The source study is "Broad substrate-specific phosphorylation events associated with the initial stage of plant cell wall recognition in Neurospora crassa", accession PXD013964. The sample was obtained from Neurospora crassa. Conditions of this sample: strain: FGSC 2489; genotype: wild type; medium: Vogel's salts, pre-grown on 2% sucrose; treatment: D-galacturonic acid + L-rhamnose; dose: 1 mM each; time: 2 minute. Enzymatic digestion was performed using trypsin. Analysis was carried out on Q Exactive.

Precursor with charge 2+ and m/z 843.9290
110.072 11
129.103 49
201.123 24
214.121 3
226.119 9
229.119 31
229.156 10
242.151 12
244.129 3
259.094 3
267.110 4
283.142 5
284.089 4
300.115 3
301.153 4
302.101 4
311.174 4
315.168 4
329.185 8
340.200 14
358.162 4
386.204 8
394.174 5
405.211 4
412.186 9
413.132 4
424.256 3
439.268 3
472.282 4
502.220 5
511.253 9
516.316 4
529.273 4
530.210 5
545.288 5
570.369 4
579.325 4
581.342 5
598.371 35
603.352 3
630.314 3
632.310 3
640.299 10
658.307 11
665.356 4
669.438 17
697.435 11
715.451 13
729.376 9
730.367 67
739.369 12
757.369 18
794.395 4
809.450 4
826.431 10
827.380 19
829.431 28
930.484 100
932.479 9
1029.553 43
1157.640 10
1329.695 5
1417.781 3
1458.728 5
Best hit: VEEGDKVTVGQC(cam)RPL (confidence 99%)
PTMs: carbamidomethylation on C12 | Molecular formula: C70H119N21O25S | Calculated mass: 1685.8407 Da | Backbone bonds with an ion: 10 of 14 | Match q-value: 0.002 | Protein match: 40S ribosomal protein S11 (NCU03102, Q7SFZ2) | Cleavage: one end was not made by the enzyme | Order not fixed by the main ion series: G4-D5, G10-Q11, C12-R13, P14-L15
Assignments: 201.123 a2, 229.119 b2, 229.156 y2, 244.129 int DK, 259.094 int EE, 284.089 int EGD-H2O, 301.153 int GDK, 302.101 int EGD, 358.162 b3, 386.204 int TVGQ, 502.220 int GQC(cam)R, 530.210 b5, 545.288 y4, 579.325 y10++, 630.314 a6, 640.299 b6-H2O, 658.307 b6, 665.356 y12++, 729.376 a7, 730.367 y6, 739.369 b7-H2O, 757.369 b7, 794.395 y14++, 829.431 y7, 930.484 y8, 1029.553 y9, 1157.640 y10, 1329.695 y12